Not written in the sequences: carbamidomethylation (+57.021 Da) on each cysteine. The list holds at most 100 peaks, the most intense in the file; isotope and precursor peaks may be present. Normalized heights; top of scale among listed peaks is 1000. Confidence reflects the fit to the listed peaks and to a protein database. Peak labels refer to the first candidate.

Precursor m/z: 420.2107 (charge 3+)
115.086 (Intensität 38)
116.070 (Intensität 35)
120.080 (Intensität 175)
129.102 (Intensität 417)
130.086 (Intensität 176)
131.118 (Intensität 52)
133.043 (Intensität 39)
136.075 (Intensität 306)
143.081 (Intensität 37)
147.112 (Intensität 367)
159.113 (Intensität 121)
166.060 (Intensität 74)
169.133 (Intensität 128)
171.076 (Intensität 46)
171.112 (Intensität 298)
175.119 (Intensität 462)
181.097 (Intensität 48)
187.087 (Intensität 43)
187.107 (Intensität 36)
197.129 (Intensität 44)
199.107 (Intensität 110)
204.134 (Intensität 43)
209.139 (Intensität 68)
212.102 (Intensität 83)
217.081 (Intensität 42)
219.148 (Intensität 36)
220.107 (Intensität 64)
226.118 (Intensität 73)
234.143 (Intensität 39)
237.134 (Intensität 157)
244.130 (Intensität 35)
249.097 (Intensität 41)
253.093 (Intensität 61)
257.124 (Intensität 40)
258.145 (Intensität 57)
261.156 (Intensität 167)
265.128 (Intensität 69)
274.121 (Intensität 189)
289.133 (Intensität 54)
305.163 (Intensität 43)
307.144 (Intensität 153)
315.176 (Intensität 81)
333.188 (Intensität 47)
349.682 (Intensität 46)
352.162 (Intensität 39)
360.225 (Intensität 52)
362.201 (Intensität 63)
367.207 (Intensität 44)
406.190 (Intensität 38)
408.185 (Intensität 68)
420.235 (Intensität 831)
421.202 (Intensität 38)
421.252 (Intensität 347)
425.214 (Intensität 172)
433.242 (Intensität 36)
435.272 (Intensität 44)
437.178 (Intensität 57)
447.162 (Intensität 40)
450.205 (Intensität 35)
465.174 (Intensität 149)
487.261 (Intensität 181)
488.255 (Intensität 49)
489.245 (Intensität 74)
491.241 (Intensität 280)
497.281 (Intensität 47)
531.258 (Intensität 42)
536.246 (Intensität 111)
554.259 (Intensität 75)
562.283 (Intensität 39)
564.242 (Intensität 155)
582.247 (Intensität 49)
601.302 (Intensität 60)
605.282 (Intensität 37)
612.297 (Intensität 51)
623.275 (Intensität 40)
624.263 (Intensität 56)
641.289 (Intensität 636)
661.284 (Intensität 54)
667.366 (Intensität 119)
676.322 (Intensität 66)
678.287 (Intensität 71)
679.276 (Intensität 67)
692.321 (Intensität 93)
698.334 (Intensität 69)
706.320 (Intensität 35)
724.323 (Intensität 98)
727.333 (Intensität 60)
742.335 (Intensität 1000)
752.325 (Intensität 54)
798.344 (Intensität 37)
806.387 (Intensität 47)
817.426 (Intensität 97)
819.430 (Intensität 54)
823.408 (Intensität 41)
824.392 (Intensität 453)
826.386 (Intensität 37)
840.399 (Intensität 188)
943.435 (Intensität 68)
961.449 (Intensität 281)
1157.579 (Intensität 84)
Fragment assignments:
147.112	y1 +K
261.156	y2 +N
360.225	y3 +V
497.281	y4 +H
727.333	y6 +N[Deamidated]D
824.392	y7 +P
961.449	y8 +H
1157.579	y10 +PV
199.107	b2 +TP
450.205	b8++
129.102	y1-H2O
130.086	y1-NH3
244.130	y2-NH3
806.387	y7-H2O
943.435	y8-H2O
181.097	b2-H2O
171.112	a2
352.162	internal-DHV
465.174	internal-HPN[Deamidated]D
564.242	internal-PN[Deamidated]DHV
678.287	internal-PN[Deamidated]DHVN
Sequence: TPVHPN[Deamidated]DHVNK, 98%
Modified residues: deamidation on N6; Formula: C54H83N17O18; Precursor mass error: +0.1 ppm; Intensity explained: 26%; Cleavages seen: 9 of 10; Observed mass: 1257.610 Da; Stretches of unproven order: N6-D7

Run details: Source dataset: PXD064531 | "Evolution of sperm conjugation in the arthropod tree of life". Sample conditions: organism: Cuerna striata; material: spermatostyles (pooled from several males); extract: SDS-PAGE gel slice, in-gel tryptic digest; fraction: gel slice 4. Proteolysis: trypsin. The spectra were recorded on Orbitrap Fusion Lumos.